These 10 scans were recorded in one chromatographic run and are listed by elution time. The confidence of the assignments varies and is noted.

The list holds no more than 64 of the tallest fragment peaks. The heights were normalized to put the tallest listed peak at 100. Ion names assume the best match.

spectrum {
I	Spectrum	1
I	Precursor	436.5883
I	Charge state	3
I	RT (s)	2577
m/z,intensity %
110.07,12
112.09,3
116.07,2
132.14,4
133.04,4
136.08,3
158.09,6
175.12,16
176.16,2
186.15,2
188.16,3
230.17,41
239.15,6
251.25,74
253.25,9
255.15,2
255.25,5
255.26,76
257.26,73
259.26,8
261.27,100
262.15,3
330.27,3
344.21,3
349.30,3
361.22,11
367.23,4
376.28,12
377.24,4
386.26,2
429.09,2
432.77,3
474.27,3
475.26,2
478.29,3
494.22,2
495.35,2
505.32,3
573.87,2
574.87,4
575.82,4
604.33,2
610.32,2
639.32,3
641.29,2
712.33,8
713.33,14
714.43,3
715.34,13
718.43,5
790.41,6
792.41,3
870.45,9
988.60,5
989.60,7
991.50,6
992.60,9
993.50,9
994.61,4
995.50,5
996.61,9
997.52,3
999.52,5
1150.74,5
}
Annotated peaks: imm(R-NH3) = 112.09; y1-NH3+ = 158.09; y1+ = 175.12; intact tag = 230.17; y2+ = 262.15; b1+ = 344.21; y3+ = 361.22; b4++ = 474.27; b2+ = 475.26
Peptide call: [TMT6plex]-NMK[TMT6plex]DVSR
Confidence: more likely than not
Neutral mass: 1306.743 Da

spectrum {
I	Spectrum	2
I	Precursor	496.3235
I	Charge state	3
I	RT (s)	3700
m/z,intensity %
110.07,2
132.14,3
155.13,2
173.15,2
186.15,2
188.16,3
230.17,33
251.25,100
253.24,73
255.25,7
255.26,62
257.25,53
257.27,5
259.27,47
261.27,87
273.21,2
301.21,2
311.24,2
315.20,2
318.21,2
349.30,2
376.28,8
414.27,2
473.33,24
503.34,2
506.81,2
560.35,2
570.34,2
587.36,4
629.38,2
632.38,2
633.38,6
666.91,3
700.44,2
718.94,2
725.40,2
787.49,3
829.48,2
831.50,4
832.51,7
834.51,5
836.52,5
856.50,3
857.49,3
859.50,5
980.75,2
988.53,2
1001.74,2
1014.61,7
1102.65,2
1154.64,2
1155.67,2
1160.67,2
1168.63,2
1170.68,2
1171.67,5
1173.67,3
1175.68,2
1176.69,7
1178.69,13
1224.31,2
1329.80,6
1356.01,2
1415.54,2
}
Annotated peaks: a1+ = 273.21; b1+ = 301.21; y3-NH3+ = 570.34; y3+ = 587.36; y4+ = 700.44; b3+ = 787.49; y5+ = 829.48
Peptide call: [TMT6plex]-AK[TMT6plex]ELNPK[TMT6plex]
Confidence: highly likely
Mass error: -0.1 ppm; Bonds covered: 4 of 6; Neutral mass: 1485.949 Da

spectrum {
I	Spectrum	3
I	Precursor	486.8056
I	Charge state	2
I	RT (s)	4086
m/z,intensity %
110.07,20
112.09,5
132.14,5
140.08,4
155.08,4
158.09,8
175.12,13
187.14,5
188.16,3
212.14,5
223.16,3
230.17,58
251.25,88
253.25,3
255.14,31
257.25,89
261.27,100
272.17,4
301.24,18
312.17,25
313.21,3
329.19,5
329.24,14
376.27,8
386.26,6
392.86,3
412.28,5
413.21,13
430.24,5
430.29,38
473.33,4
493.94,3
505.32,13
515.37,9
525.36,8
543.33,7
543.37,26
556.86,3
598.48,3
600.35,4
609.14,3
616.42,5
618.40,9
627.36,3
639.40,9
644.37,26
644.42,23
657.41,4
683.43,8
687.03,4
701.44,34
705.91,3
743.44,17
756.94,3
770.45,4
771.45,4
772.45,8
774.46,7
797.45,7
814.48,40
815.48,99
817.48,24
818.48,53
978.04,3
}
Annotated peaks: imm(R-NH3) = 112.09; y1-NH3+ = 158.09; y1+ = 175.12; intact tag = 230.17; y2-NH3+ = 255.14; y2+ = 272.17; a1+ = 301.24; y3-NH3+ = 312.17; y3+ = 329.19; b1+ = 329.24; b2-H2O+ = 412.28; y4-NH3+ = 413.21; y4+ = 430.24; b2+ = 430.29; a3+ = 515.37; b3-H2O+ = 525.36; y5+ = 543.33; b3+ = 543.37; a4+ = 616.42; y6+ = 644.37; b4+ = 644.42; b5-H2O+ = 683.43; b5+ = 701.44
Peptide call: [TMT6plex]-VTITGPR
Confidence: highly likely
Mass error: -0.0 ppm; Bonds covered: 6 of 6; Protein: Large ribosomal subunit protein uL6 (MGAL_10B005528, A0A8B6D5A0); Location: 58-64; Organism: Mytilus galloprovincialis; Neutral mass: 971.597 Da

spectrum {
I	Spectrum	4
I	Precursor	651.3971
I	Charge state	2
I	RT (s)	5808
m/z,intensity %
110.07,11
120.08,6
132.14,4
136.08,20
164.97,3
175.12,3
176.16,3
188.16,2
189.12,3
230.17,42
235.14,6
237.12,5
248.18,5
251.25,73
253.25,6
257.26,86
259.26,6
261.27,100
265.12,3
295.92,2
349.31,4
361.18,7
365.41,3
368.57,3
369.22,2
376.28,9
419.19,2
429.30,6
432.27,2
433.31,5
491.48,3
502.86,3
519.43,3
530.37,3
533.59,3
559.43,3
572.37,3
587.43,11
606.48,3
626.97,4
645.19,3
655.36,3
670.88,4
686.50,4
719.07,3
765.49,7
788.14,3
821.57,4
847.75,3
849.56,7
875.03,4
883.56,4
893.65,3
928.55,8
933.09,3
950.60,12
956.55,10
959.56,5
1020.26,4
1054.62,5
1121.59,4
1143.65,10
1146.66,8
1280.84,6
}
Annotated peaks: imm(Y) = 136.08; y2+ = 189.12; intact tag = 230.17; a1+ = 559.43; b1+ = 587.43; b2+ = 686.50; a3+ = 821.57; b3+ = 849.56; b4+ = 950.60
Peptide call: [TMT6plex]-K[TMT6plex]VYTYVA
Confidence: less likely
Neutral mass: 1300.780 Da

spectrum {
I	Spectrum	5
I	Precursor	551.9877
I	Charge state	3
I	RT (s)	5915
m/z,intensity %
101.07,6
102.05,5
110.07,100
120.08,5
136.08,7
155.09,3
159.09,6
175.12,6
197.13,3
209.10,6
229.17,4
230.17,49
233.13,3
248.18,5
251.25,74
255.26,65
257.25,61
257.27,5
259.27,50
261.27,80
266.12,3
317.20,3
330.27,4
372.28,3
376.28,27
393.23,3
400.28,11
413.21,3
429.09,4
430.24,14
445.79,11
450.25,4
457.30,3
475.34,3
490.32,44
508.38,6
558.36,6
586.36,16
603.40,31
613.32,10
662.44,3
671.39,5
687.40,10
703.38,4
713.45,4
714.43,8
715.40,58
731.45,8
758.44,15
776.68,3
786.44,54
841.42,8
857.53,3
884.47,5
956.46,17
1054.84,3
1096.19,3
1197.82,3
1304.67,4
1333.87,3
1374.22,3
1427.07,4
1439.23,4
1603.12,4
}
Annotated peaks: imm(Q) = 101.07; imm(E) = 102.05; imm(H) = 110.07; imm(W) = 159.09; intact tag = 230.17; a2+ = 372.28; y1+ = 376.28; b2+ = 400.28; y3+ = 490.32; a3+ = 558.36; b3+ = 586.36; y4+ = 603.40; a4+ = 687.40; y5-NH3+ = 714.43; b4+ = 715.40; y5+ = 731.45; a5+ = 758.44; b5+ = 786.44
Peptide call: [TMT6plex]-GLWEAHQIGGK[TMT6plex]
Confidence: almost certain
Mass error: +0.5 ppm; Bonds covered: 8 of 10; Protein: Gamma-glutamyltranspeptidase / glutathione hydrolase / leukotriene-C4 hydrolase (MGAL_10B013289, A0A8B6DYN1); Location: 199-209; Organism: Mytilus galloprovincialis; Neutral mass: 1652.941 Da

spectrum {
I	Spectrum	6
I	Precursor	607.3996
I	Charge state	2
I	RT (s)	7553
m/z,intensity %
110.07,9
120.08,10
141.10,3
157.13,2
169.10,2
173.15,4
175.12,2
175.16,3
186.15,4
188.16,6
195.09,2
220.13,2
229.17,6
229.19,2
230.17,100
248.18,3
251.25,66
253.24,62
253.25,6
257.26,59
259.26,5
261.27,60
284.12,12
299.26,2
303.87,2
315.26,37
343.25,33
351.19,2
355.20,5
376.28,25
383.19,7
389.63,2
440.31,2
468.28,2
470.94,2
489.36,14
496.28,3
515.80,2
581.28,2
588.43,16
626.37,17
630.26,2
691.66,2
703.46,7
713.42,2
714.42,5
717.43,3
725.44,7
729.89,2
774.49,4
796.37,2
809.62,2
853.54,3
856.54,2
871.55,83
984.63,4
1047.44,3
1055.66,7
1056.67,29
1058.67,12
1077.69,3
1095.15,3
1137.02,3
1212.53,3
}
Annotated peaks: intact tag = 230.17; PAD internal = 284.12; a1+ = 315.26; b1+ = 343.25; y1+ = 376.28; PADV internal = 383.19; b2+ = 440.31; y2+ = 489.36; PADVL internal = 496.28; y3+ = 588.43; b4+ = 626.37; y4+ = 703.46; b5+ = 725.44; y5+ = 774.49; y6-H2O+ = 853.54; y6+ = 871.55
Peptide call: [TMT6plex]-LPADVLK[TMT6plex]
Confidence: about even
Alternatives: [TMT6plex]-LPADVIK[TMT6plex] - about even
Neutral mass: 1212.785 Da

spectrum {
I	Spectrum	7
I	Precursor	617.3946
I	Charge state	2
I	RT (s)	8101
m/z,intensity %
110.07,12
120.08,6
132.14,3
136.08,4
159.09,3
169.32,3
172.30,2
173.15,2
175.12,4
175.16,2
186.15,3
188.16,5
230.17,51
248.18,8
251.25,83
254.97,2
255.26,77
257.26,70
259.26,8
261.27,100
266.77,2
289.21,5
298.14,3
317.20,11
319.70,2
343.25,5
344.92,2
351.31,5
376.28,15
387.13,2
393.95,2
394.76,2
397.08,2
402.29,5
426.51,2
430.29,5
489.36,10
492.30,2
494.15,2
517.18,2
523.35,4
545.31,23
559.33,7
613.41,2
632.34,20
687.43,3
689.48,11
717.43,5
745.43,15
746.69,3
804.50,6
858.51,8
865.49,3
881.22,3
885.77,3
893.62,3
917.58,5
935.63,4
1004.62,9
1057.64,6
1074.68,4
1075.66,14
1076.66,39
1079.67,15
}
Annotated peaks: intact tag = 230.17; a1+ = 289.21; b1+ = 317.20; y1+ = 376.28; a2+ = 402.29; b2+ = 430.29; y2+ = 489.36; b3+ = 545.31; b4+ = 632.34; y4+ = 689.48; a5+ = 717.43; b5+ = 745.43; y5+ = 804.50; b6+ = 858.51; y6+ = 917.58
Peptide call: [TMT6plex]-SIDSILK[TMT6plex]
Confidence: more likely than not
Neutral mass: 1232.775 Da

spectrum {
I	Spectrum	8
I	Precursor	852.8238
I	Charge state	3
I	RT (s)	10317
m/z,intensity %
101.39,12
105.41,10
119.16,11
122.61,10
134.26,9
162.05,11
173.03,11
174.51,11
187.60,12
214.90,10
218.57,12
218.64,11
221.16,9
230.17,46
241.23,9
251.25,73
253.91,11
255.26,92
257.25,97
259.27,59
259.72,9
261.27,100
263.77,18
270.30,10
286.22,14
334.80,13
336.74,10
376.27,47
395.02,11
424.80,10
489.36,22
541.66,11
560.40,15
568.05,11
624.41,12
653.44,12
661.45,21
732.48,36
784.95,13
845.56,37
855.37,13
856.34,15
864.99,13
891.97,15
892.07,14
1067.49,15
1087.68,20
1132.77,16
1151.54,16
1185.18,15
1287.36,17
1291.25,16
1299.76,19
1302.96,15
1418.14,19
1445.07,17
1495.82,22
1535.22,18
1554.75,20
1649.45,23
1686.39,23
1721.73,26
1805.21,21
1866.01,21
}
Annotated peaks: intact tag = 230.17; y1+ = 376.27; y2+ = 489.36; y3+ = 560.40; y4+ = 661.45; y5+ = 732.48; y6+ = 845.56; y8+ = 1087.68; y10+ = 1299.76
Peptide call: [TMT6plex]-GSFK[TMT6plex]DTYPDELLATALK[TMT6plex]
Confidence: highly likely
Mass error: +1.6 ppm; Bonds covered: 8 of 16; Neutral mass: 2555.450 Da

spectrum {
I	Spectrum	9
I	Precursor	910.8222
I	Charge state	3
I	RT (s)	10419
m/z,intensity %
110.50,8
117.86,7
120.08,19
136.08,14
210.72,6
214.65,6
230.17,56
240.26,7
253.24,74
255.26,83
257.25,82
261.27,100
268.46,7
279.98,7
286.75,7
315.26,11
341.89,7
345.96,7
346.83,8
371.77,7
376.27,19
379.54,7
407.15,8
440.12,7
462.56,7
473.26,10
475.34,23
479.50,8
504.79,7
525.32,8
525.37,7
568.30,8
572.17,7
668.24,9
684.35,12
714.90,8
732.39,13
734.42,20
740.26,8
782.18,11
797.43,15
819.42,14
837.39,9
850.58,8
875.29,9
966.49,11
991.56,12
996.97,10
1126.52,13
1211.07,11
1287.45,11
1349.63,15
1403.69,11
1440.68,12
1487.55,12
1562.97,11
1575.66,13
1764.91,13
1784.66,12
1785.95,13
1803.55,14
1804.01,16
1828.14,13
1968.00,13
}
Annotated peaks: imm(F) = 120.08; intact tag = 230.17; a1+ = 315.26; y1+ = 376.27; y2+ = 475.34; b4+ = 732.39; y5+ = 734.42; b5+ = 819.42; b6+ = 966.49; y8+ = 991.56; b9-NH3+ = 1349.63
Peptide call: [TMT6plex]-LQTC[Carbamidomethyl]SFRDELFLSGLSGDVK[TMT6plex]
Confidence: highly likely
Mass error: -0.6 ppm; Bonds covered: 7 of 19; Protein: Ras-related protein Rab-6A (MGAL_10B019254, A0A8B6CTB8); Location: 141-160; Organism: Mytilus galloprovincialis; Neutral mass: 2729.445 Da

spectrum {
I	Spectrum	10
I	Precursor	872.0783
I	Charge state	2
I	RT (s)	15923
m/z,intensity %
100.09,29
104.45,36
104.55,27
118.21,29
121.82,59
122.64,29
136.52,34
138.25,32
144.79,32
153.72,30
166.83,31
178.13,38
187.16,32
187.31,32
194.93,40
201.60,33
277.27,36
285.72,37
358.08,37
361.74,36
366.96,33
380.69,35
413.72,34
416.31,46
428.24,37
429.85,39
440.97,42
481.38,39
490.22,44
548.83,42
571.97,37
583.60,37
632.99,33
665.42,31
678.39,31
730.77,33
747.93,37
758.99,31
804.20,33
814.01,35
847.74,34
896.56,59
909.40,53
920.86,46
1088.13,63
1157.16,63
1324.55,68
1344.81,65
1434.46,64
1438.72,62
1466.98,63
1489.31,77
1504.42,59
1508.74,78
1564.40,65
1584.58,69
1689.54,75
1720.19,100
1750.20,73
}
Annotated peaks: none made
Peptide call: no peptide assigned
Neutral mass: 1742.142 Da

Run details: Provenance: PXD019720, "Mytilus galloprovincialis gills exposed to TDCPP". The biological source of the sample is Mytilus galloprovincialis. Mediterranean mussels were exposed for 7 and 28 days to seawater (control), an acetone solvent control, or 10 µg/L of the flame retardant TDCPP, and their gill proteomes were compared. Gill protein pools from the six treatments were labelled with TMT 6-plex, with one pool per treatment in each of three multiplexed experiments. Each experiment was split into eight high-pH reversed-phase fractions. Sample conditions: run type: fraction series; material: gills; mixed conditions: control, solvent control (acetone) and TDCPP 10 µg/L at 7 and 28 days; extract: high pH reversed-phase peptide fraction; fraction: fraction 6. Proteolysis was carried out with trypsin. The instrument was LTQ Orbitrap Elite.